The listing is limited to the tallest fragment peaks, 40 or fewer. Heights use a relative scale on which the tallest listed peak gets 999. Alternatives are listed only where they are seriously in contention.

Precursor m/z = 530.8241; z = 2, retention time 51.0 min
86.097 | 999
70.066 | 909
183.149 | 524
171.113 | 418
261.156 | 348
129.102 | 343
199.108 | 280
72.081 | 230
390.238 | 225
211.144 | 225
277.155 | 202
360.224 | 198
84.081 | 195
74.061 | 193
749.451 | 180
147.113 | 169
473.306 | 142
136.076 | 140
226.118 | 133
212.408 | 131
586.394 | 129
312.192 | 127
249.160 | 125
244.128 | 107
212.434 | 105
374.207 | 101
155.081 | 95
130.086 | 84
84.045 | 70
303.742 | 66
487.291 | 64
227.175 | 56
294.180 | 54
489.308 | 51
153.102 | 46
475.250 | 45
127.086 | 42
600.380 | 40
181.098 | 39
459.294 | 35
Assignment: TPIYLLVNK, probability 99%
Formula: C51H85N11O13; Theoretical neutral mass: 1059.6328 Da; Explained intensity: 91%; Cleavages seen: 7 of 8; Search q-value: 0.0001; Precursor neutral mass: 1059.634 Da
Peaks accounted for: 70.066 = imm(P), 72.081 = imm(V), 74.061 = a1, 84.081 = imm(K-NH3), 86.097 = imm(L/I), 129.102 = y1-H2O, 130.086 = y1-NH3, 136.076 = imm(Y), 147.113 = y1, 171.113 = a2, 181.098 = b2-H2O, 183.149 = internal PI-CO, 199.108 = b2, 211.144 = internal PI, 227.175 = internal LL, 244.128 = y2-NH3, 249.160 = internal IY-CO, 261.156 = y2, 277.155 = internal IY, 294.180 = b3-H2O, 312.192 = b3, 360.224 = y3, 374.207 = internal PIY, 390.238 = internal IYL, 473.306 = y4, 475.250 = b4, 487.291 = internal PIYL, 489.308 = internal YLLV, 586.394 = y5, 600.380 = internal PIYLL, 749.451 = y6

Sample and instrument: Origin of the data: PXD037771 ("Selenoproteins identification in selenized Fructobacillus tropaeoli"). The analysed material came from Fructobacillus tropaeoli. Experimental condition: strain: CRL 2034; material: cell-free extract; medium: MRSf; time: 24 h growth; extract: size-exclusion chromatography selenium peak fraction, trypsin digest. The peptides come from proteins digested with trypsin. Acquisition: HCD on Q Exactive HF.